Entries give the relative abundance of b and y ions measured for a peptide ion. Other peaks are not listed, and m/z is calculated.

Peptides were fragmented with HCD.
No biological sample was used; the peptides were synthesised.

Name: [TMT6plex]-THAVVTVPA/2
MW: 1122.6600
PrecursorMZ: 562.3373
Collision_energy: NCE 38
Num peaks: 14
187.108 100 y2
286.176 3 y3
319.695 67 b4(2+)
331.218 3 b1
369.229 21 b5(2+)
419.753 9 b6(2+)
468.277 15 b2
469.287 3 b7(2+)
539.314 40 b3
638.382 32 b4
656.398 2 y7
737.451 16 b5
838.498 13 b6
937.567 3 b7

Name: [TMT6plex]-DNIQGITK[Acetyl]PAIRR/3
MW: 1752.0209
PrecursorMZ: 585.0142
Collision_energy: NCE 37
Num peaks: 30
166.114 2 y2(2+)
175.119 89 y1
258.174 2 y4(2+)
306.701 73 y5(2+)
331.220 5 y2
345.197 27 b1
391.753 21 y6(2+)
442.277 29 y7(2+)
444.304 6 y3
459.240 77 b2
498.819 6 y8(2+)
515.341 9 y4
527.330 14 y9(2+)
571.324 8 b8(2+)
572.324 71 b3
591.359 13 y10(2+)
612.394 100 y5
647.901 9 y11(2+)
700.383 36 b4
704.923 37 y12(2+)
757.404 99 b5
782.500 12 y6
789.962 29 b12(2+)
870.488 32 b6
883.547 19 y7
971.536 24 b7
996.631 2 y8
1053.653 6 y9
1141.641 6 b8
1181.711 3 y10

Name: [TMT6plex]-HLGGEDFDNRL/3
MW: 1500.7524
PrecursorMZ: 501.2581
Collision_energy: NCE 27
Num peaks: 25
132.102 4 y1
184.118 5 b1(2+)
240.660 8 b2(2+)
269.171 30 b3(2+)
288.203 2 y2
297.682 26 b4(2+)
332.674 11 y5(2+)
362.203 63 b5(2+)
367.229 65 b1
390.188 6 y6(2+)
402.246 47 y3
419.716 100 b6(2+)
493.251 11 b7(2+)
517.273 58 y4
537.335 13 b3
550.764 24 b8(2+)
568.273 5 y10(2+)
594.356 12 b4
664.341 42 y5
723.399 14 b5
779.368 45 y6
838.426 15 b6
908.411 7 y7
965.432 12 y8
1022.454 14 y9

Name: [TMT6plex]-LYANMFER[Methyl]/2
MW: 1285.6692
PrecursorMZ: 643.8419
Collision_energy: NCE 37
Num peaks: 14
189.135 100 y1
318.177 4 y2
343.254 51 b1
465.246 3 y3
506.318 24 b2
577.355 20 b3
596.286 5 y4
691.398 60 b4
710.329 6 y5
781.366 13 y6
822.438 38 b5
944.429 32 y7
969.507 13 b6
1098.549 12 b7

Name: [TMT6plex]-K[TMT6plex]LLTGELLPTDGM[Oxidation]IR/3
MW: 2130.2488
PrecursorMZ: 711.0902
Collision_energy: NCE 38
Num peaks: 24
175.119 12 y1
288.203 4 y2
294.218 9 b1(2+)
350.760 16 b2(2+)
403.197 7 y7(2+)
407.302 21 b3(2+)
457.826 12 b4(2+)
486.336 11 b5(2+)
492.260 10 y4
550.858 100 b6(2+)
587.428 5 b1
607.287 3 y5
607.400 59 b7(2+)
663.942 24 b8(2+)
700.512 2 b2
708.334 4 y6
805.387 13 y7
813.596 2 b3
820.505 2 b11(2+)
914.644 1 b4
918.471 2 y8
1100.708 7 b6
1213.792 4 b7
1326.876 3 b8

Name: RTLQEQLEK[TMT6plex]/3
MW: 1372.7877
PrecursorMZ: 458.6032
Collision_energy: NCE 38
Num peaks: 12
250.153 7 b4(2+)
258.156 10 b2
314.674 5 b5(2+)
371.240 45 b3
376.276 100 y1
499.299 53 b4
505.318 90 y2
618.402 42 y3
628.341 43 b5
746.461 3 y4
756.400 26 b6
869.484 3 b7

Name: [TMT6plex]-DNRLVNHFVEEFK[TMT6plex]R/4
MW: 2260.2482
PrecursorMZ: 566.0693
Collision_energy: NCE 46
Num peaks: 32
175.119 100 y1
266.692 2 y2(2+)
308.174 17 b3(2+)
340.226 18 y3(2+)
345.197 64 b1
346.204 8 y6(3+)
360.203 7 b7(3+)
364.716 5 b4(2+)
404.748 19 y4(2+)
409.226 2 b8(3+)
414.250 5 b5(2+)
459.240 11 b2
469.269 5 y5(2+)
471.272 44 b6(2+)
518.803 16 y6(2+)
539.801 56 b7(2+)
592.337 26 y7(2+)
613.336 18 b8(2+)
615.341 4 b3
639.693 7 y13(3+)
660.867 9 y8(2+)
662.870 8 b9(2+)
679.445 2 y3
717.888 6 y9(2+)
727.391 8 b10(2+)
767.422 4 y10(2+)
791.912 4 b11(2+)
823.964 3 y11(2+)
937.530 4 y5
941.537 8 b6
1036.599 4 y6
1183.667 4 y7

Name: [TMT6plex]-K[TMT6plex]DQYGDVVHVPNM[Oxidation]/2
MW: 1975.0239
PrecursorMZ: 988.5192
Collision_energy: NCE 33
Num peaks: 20
166.053 3 y1
280.096 10 y2
377.149 57 y3
476.217 7 y4
583.316 26 b6(2+)
587.428 4 b1
613.276 3 y5
632.851 31 b7(2+)
682.385 63 b8(2+)
702.455 12 b2
750.914 100 b9(2+)
800.448 34 b10(2+)
830.514 2 b3
905.996 2 b12(2+)
993.577 2 b4
1165.625 15 b6
1264.694 10 b7
1363.762 19 b8
1500.821 10 b9
1599.890 5 b10

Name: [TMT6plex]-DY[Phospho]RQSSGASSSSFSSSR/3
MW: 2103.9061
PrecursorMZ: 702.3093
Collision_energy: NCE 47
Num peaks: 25
175.119 100 y1
262.151 18 y2
345.197 72 b1
349.183 13 y3
372.668 20 b3(2+)
436.215 35 y4
466.209 14 y9(2+)
552.240 21 b7(2+)
573.755 24 y12(2+)
583.283 22 y5
587.758 15 b8(2+)
588.227 28 b2
617.271 11 y13(2+)
631.274 14 b9(2+)
670.315 28 y6
674.790 4 b10(2+)
744.328 21 b3
757.348 24 y7
844.380 25 y8
880.865 10 y16(2+)
931.412 30 y9
1002.449 11 y10
1059.470 28 y11
1146.502 24 y12
1233.534 14 y13

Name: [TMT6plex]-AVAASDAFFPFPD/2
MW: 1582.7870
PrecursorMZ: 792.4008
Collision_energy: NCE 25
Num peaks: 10
231.098 100 y2
378.166 3 y3
475.219 34 y4
542.350 3 b4
622.287 8 y5
744.409 8 b6
815.446 13 b7
962.514 41 b8
1109.583 82 b9
1353.704 20 b11

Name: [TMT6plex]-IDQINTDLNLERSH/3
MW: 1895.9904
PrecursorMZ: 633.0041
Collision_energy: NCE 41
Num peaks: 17
156.077 20 y1
243.109 9 y2
321.172 1 y5(2+)
343.254 15 b1
399.210 8 y3
458.281 76 b2
528.253 12 y4
586.340 100 b3
641.337 12 y5
699.424 22 b4
755.379 18 y6
813.467 8 b5
868.464 11 y7
983.490 5 y8
1029.541 8 b7
1084.538 3 y9
1198.581 2 y10

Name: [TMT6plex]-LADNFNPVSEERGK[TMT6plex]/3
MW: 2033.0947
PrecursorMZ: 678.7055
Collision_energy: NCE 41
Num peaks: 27
295.203 32 y3(2+)
343.254 67 b1
359.724 53 y4(2+)
376.276 25 y1
414.291 36 b2
424.245 4 y5(2+)
433.297 70 y2
467.761 5 y6(2+)
529.318 100 b3
565.822 45 y8(2+)
589.398 10 y3
622.843 16 y9(2+)
643.361 94 b4
696.378 8 y10(2+)
718.441 11 y4
753.399 31 y11(2+)
790.430 42 b5
801.410 2 b12(2+)
810.913 6 y12(2+)
846.431 17 y13(2+)
904.473 55 b6
934.516 17 y6
1001.525 2 b7
1033.584 4 y7
1100.594 4 b8
1130.637 36 y8
1244.680 9 y9

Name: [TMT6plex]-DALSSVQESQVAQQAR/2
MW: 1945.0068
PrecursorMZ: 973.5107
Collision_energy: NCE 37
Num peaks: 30
175.119 40 y1
246.156 11 y2
345.197 100 b1
374.215 12 y3
416.234 96 b2
502.273 11 y4
529.318 71 b3
573.310 26 y5
616.350 45 b4
672.379 13 y6
703.382 52 b5
800.437 11 y7
802.451 38 b6
887.469 50 y8
930.509 31 b7
1016.512 22 y9
1059.552 22 b8
1144.571 38 y10
1146.584 13 b9
1243.639 19 y11
1274.643 15 b10
1330.671 29 y12
1373.711 10 b11
1417.703 52 y13
1444.748 6 b12
1530.787 20 y14
1572.807 3 b13
1601.824 37 y15
1700.865 2 b14
1771.902 7 b15

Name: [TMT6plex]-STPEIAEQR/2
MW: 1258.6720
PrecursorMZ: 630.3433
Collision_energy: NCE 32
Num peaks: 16
175.119 34 y1
303.178 100 y2
317.202 25 b1
418.250 40 b2
421.722 1 y7(2+)
432.220 3 y3
503.257 7 y4
616.341 41 y5
644.345 75 b4
745.384 5 y6
757.429 46 b5
828.466 49 b6
842.437 67 y7
943.484 21 y8
957.509 88 b7
1085.568 21 b8